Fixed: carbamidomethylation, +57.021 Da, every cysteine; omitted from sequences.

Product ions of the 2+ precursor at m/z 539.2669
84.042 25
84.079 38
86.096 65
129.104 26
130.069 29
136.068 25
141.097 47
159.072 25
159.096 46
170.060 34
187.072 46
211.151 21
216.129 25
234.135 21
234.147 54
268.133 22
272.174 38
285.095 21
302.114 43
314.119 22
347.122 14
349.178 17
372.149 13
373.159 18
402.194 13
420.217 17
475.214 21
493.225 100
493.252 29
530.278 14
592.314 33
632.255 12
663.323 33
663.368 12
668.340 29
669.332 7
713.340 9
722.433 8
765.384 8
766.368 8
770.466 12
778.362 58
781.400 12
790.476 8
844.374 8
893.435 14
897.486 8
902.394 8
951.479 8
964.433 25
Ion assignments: y2 (234.147); y3 (349.178); y5 (493.225); y7 (663.323); y8 (778.362); y9 (964.433); b8 (844.374); y1-H2O (129.104); y5-H2O (475.214); a2 (272.174); internal SGDS (347.122); immonium L/I (86.096)
Top candidate: IWDAVSGDSK - 0.99
Chemical formula: C47H72N12O17
Monoisotopic mass: 1076.5138 Da
Precursor error: +5.0 ppm
Matched intensity: 37%
Bonds covered: 6 of 9
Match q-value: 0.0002

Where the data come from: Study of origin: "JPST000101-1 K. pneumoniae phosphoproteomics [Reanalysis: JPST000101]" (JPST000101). Sample origin: Klebsiella pneumoniae. Experimental condition: extract: phosphopeptide enrichment. The proteins were cleaved with trypsin. The measurements were made on TripleTOF 5600.